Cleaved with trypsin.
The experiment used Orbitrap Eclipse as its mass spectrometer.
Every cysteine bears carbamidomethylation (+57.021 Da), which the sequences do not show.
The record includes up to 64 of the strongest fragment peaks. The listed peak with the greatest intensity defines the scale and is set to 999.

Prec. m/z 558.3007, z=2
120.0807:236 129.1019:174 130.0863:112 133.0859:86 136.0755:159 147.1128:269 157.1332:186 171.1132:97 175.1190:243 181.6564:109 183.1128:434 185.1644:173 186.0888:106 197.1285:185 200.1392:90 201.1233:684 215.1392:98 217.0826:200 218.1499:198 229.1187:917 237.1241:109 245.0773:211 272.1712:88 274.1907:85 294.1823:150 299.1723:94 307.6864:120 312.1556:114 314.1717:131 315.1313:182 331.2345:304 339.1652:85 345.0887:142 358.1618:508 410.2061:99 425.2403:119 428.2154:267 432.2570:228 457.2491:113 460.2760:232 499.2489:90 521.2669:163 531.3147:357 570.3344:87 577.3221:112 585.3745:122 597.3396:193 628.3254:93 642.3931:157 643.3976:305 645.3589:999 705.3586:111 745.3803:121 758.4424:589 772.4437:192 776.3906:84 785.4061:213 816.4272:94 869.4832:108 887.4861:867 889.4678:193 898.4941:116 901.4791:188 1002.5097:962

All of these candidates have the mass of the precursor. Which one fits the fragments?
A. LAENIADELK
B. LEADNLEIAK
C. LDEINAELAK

Answer: C

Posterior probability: 99%
Peak identities: 129.1019 -> y1-H2O+, 130.0863 -> y1-NH3+, 147.1128 -> y1+, 186.0888 -> internal NA, 200.1392 -> y2-H2O+, 201.1233 -> a2+, 217.0826 -> internal DE-CO, 218.1499 -> y2+, 229.1187 -> b2+, 245.0773 -> internal DE, 299.1723 -> internal INA, 314.1717 -> internal AEL, 315.1313 -> internal NAE, 331.2345 -> y3+, 358.1618 -> b3+, 428.2154 -> internal EINA, 460.2760 -> y4+, 531.3147 -> y5+, 628.3254 -> y6-NH3+, 645.3589 -> y6+, 758.4424 -> y7+, 869.4832 -> y8-H2O+, 887.4861 -> y8+, 1002.5097 -> y9+